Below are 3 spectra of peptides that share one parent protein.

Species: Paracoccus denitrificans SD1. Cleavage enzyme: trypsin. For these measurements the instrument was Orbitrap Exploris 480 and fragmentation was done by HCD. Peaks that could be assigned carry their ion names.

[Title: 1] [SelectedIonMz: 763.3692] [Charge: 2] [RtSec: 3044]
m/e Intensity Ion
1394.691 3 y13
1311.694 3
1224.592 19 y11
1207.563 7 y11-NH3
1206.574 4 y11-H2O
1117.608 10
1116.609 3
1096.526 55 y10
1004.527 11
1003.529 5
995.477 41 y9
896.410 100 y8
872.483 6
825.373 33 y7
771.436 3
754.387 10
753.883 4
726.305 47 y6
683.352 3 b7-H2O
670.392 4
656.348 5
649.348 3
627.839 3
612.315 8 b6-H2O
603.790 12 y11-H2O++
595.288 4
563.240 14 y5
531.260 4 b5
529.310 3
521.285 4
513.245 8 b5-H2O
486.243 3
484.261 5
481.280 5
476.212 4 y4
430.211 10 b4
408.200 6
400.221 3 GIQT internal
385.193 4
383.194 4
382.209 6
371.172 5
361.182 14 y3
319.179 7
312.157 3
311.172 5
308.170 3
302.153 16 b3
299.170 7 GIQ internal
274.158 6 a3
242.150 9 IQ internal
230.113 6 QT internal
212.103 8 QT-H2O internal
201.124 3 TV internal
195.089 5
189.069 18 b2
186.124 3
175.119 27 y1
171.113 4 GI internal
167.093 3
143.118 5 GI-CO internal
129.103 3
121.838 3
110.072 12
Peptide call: MGIQTVAVYSDADR
ID confidence: very high
Probably mixed in: NVGHLMTTPAVLDR [z=2] - 408.200: b4; 521.285: b5; 670.392: y6; 771.436: y7; 872.483: y8; 1003.529: y9; 1116.609: y10

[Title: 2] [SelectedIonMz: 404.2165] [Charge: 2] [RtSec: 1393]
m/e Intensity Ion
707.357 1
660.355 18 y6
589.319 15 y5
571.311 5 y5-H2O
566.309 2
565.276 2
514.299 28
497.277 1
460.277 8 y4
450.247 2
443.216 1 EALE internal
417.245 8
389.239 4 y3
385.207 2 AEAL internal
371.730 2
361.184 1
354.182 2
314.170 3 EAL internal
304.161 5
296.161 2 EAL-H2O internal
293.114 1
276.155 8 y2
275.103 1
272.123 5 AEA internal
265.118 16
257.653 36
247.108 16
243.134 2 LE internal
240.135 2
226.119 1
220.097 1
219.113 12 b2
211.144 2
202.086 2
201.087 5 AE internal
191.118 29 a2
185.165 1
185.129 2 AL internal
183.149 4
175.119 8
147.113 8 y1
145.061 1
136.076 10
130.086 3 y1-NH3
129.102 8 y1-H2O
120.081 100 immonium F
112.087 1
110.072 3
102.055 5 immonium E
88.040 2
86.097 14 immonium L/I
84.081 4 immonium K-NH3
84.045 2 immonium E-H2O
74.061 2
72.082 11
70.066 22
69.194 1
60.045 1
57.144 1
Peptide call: FAEALEK
ID confidence: very high

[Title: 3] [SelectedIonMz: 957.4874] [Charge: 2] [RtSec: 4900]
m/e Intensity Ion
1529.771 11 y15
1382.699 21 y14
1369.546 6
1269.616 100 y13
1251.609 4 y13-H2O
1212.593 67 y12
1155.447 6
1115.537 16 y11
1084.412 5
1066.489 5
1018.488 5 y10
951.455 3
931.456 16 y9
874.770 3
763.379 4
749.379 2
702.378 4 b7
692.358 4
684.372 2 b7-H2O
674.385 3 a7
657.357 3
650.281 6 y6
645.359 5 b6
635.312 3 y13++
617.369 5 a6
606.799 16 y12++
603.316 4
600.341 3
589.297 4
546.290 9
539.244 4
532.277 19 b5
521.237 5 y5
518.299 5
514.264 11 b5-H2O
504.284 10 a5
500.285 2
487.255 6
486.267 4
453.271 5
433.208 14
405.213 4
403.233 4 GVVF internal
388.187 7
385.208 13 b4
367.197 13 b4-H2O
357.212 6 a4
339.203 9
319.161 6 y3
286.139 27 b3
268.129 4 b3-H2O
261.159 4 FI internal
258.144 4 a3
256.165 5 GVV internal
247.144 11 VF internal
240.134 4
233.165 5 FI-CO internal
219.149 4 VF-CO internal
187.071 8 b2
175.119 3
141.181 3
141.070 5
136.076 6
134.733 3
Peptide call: EGVVFIGPPSPAIEAMGDK
ID confidence: very high

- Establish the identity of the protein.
  propionyl-CoA carboxylase (Pden_3684, A1B8A7).

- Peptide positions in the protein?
  MGIQTVAVYSDADR (24-37), FAEALEK (91-97), EGVVFIGPPSPAIEAMGDK (98-116).

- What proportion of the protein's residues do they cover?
  They cover 40 of 685 residues (6%).